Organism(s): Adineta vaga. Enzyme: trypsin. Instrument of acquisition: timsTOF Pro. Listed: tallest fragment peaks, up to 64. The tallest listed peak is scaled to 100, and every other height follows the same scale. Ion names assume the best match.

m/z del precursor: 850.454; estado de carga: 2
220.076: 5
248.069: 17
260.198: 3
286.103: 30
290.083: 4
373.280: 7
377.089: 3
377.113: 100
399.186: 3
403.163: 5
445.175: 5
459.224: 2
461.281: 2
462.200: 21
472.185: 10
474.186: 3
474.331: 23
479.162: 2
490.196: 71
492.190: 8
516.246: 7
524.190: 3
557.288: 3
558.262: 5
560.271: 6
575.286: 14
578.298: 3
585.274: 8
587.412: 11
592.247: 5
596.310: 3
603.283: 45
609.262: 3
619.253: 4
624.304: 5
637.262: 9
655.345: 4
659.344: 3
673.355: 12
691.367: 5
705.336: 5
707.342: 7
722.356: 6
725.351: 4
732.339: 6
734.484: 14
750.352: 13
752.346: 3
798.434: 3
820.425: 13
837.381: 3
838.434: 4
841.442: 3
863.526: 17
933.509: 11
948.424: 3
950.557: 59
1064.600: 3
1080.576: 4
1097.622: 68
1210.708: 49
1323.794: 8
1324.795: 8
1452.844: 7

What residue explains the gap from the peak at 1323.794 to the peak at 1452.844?
The gap equals 129.050 and corresponds to glutamate (E), which has a residue mass of 129.043.

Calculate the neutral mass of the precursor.
With 1.00728 as the proton mass, (m/z − 1.00728) × 2 = 1698.893 Da.

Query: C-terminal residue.
K (lysine).

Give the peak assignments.
- b3, 377.113
- b4, 490.196
- y9, 1097.622
- y8, 950.557
- y10, 1210.708
- b5, 603.283
- y4, 474.331
- a4, 462.200
- b2, 248.069
- y7, 863.526
- y6, 734.484
- a5, 575.286
- b6, 750.352
- y5, 587.412
- b4-H2O, 472.185
- y11 M+1, 1324.795
- b5-H2O, 585.274
- y11, 1323.794
- y3, 373.280
- C(cam)EIL internal, 516.246
- y12, 1452.844
- a6, 722.356
- b6-H2O, 732.339
- a2, 220.076
- C(cam)EI internal, 403.163
- C(cam)E internal, 290.083
- y2, 260.198
- y13-NH3^2+, 798.434
- precursor-H2O^2+, 841.442
- b7, 837.381
- b8-H2O, 948.424

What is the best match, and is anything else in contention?
SC(cam)EILFSEFLTILK, almost certain

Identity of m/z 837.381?
m/z 837.381 is labelled b7, which refers to the first 7 residues (SCEILFS), charge 1+.

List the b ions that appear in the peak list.
b2, b3, b4, b5, b6 and b7.

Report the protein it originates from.
Protein VAC14 homolog (EDS130_LOCUS10711, A0A814B0B9, Adineta ricciae), residues 955 to 968 (not unique: other genes encoding it, 2).

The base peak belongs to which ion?
m/z 377.113 = b3; the first 3 residues (SCE), charge 1+.